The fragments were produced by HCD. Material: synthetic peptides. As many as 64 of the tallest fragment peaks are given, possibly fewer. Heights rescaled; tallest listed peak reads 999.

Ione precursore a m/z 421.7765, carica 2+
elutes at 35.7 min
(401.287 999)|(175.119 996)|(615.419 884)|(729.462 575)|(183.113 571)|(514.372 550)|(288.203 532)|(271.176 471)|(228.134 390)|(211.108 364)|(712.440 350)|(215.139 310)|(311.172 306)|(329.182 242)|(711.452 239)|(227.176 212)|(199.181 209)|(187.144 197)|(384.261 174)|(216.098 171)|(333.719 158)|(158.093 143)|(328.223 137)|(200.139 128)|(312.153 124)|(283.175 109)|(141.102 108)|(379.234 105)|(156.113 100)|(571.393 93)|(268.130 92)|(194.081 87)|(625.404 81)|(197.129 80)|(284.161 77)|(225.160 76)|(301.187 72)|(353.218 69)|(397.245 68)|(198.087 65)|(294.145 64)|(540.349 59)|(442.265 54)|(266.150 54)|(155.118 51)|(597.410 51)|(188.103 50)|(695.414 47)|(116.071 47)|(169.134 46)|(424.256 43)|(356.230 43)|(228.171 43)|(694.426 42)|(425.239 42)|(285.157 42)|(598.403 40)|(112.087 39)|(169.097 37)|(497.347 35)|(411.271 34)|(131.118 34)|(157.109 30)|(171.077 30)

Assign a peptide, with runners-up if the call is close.
LNTLILR (very high)

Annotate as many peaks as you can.
112.09  immonium R-NH3
157.11  y1-H2O
158.09  y1-NH3
175.12  y1
187.14  int. TL-CO
188.10  int. NT-CO
197.13  int. TL-H2O
198.09  int. NT-H2O
199.18  int. LI-CO
200.14  a2
211.11  b2-NH3
215.14  int. TL
216.10  int. NT
227.18  int. LI
228.13  b2
271.18  y2-NH3
288.20  y2
301.19  a3
311.17  b3-H2O
312.15  b3-NH3
328.22  int. TLI
329.18  b3
356.23  y6-H2O++
384.26  y3-NH3
401.29  y3
424.26  b4-H2O
425.24  b4-NH3
442.27  b4
497.35  y4-NH3
514.37  y4
597.41  y5-H2O
615.42  y5
711.45  y6-H2O
712.44  y6-NH3
729.46  y6

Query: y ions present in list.
y1, y2, y3, y4, y5 and y6.

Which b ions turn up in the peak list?
b2, b3 and b4.